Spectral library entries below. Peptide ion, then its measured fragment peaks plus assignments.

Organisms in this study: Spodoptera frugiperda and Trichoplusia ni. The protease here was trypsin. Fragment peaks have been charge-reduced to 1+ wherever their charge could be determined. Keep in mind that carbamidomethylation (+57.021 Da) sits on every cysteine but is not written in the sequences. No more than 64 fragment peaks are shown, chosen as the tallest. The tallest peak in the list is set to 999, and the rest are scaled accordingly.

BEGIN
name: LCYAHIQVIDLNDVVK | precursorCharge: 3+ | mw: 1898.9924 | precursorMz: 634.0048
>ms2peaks
[110.072, 893] [imm(H)]|[120.081, 613]|[129.102, 671] [y1-H2O+]|[130.086, 452] [y1-NH3+]|[131.118, 999]|[133.043, 144] [imm(C(cam))]|[136.076, 940] [imm(Y)]|[147.113, 724] [y1+]|[157.134, 373]|[173.128, 114] [y3++]
[175.119, 415]|[183.113, 138]|[183.149, 152]|[185.165, 179]|[201.123, 352] [int(ID-CO)]|[209.104, 248] [int(AH)]|[223.156, 178] [int(HI-CO)]|[228.134, 120] [int(QV)]|[229.118, 267] [int(ID)]|[230.077, 153] [int(ND)]
[235.144, 166]|[242.150, 152] [int(IQ)]|[246.128, 185] [a2+]|[246.181, 438] [y2+]|[251.151, 233] [int(HI)]|[257.096, 228]|[272.172, 699]|[274.122, 510] [b2+]|[296.106, 130]|[308.198, 143]
[322.187, 116] [int(AHI)]|[329.145, 151] [int(NDV)]|[343.161, 253] [int(DLN)]|[345.249, 162] [y3+]|[372.167, 693] [int(YAH)]|[395.136, 118] [int(CYA)]|[458.188, 368] [int(DLND)]|[485.252, 141] [int(YAHI)]|[504.202, 126]|[504.319, 139]
[532.199, 277] [int(CYAH)]|[557.252, 165]|[574.319, 218] [y5+]|[613.309, 173]|[617.287, 245] [a5+]|[645.279, 476] [b5+]|[687.403, 343] [y6+]|[712.377, 133]|[758.367, 275] [b6+]|[773.338, 350]
[775.391, 124]|[802.431, 617] [y7+]|[872.406, 224]|[886.425, 531] [b7+]|[915.516, 418] [y8+]|[940.489, 116]|[985.492, 311] [b8+]|[1014.582, 266] [y9+]|[1100.526, 168]|[1125.623, 193] [y10-NH3+]
[1142.647, 232] [y10+]|[1255.726, 237] [y11+]|[1392.792, 141] [y12+]|[1786.917, 144] [y15+]
END
Confidence: 0.99

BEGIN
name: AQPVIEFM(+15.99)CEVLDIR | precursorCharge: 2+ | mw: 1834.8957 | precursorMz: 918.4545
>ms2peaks
[110.072, 65]|[120.081, 154] [imm(F)]|[129.066, 57]|[129.102, 100]|[136.076, 138]|[147.113, 83]|[155.082, 100]|[158.092, 93] [y1-NH3+]|[166.050, 62]|[169.134, 566]
[175.119, 378] [y1+]|[183.077, 216] [b2-NH3+]|[185.165, 50]|[186.088, 122]|[197.129, 739]|[200.103, 498] [b2+]|[201.124, 51]|[214.155, 61]|[215.140, 56]|[230.077, 109]
[237.123, 235]|[242.150, 69]|[243.134, 89]|[254.150, 93]|[288.203, 999] [y2+]|[294.180, 81]|[297.119, 89]|[297.156, 67] [b3+]|[310.212, 184] [int(PVI)]|[313.187, 72]
[314.146, 510]|[361.184, 167]|[396.226, 54] [b4+]|[403.231, 74] [y3+]|[427.231, 105]|[439.255, 141] [int(PVIE)]|[460.252, 179]|[510.254, 66]|[516.315, 59] [y4+]|[559.322, 105]
[615.380, 65] [y5+]|[616.339, 69]|[672.407, 118]|[738.363, 69]|[785.495, 68]|[904.456, 137] [y7+]|[948.555, 76]|[987.492, 114] [y8-CH4SO+]|[1051.490, 105] [y8+]|[1062.595, 101]
[1134.561, 243] [y9-CH4SO+]|[1141.653, 54]|[1198.557, 138] [y9+]|[1209.671, 255]|[1263.605, 316] [y10-CH4SO+]|[1319.700, 58]|[1327.598, 90] [y10+]|[1328.612, 92] [y10+ isotope]|[1337.726, 268]|[1376.687, 328] [y11-CH4SO+]
[1408.757, 390]|[1440.691, 141] [y11+]|[1521.846, 220]|[1572.807, 245] [y13-CH4SO+]
END
Confidence: 0.99

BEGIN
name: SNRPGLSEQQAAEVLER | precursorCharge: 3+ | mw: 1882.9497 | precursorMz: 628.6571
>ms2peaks
[115.087, 76]|[129.066, 141]|[143.118, 701] [int(GL-CO)]|[155.081, 175] [int(PG)]|[171.113, 298] [int(GL)]|[175.119, 644] [y1+]|[189.087, 73] [int(SE-CO)]|[199.071, 75] [int(SE-H2O)]|[201.087, 106] [int(AE)]|[202.082, 71] [b2+]
[203.103, 243]|[213.087, 100]|[217.082, 144] [int(SE)]|[226.119, 85]|[231.097, 357]|[240.098, 236]|[254.150, 161]|[257.124, 68] [int(QQ)]|[268.166, 70] [int(PGL)]|[272.161, 139]
[300.155, 86] [int(AEV)]|[304.161, 133] [y2+]|[358.183, 457] [b3+]|[360.140, 199]|[383.196, 105]|[400.220, 71] [y3-NH3+]|[417.246, 275] [y3+]|[466.222, 64]|[482.274, 113]|[499.299, 999]
[512.247, 87]|[516.314, 447] [y4+]|[597.349, 257] [a6+]|[613.342, 584]|[625.341, 499] [b6+]|[645.356, 494] [y5+]|[684.384, 70]|[694.361, 141] [b7-H2O+]|[712.373, 266] [b7+]|[716.393, 982] [y6+]
[726.425, 581]|[787.430, 943] [y7+]|[813.421, 222] [a8+]|[823.404, 124] [b8-H2O+]|[841.416, 599] [b8+]|[855.468, 608]|[858.439, 112]|[897.481, 103] [y8-H2O+]|[898.465, 189] [y8-NH3+]|[915.488, 351] [y8+]
[941.482, 107] [a9+]|[966.492, 65]|[969.474, 439] [b9+]|[984.510, 345]|[1008.512, 85]|[1009.495, 75]|[1025.538, 124] [y9-H2O+]|[1026.519, 81] [y9-NH3+]|[1069.536, 76] [a10+]|[1080.510, 93] [b10-NH3+]
[1085.557, 343]|[1097.532, 168] [b10+]|[1150.550, 71] [b11-H2O+]|[1168.569, 130] [b11+]
END
Confidence: 0.99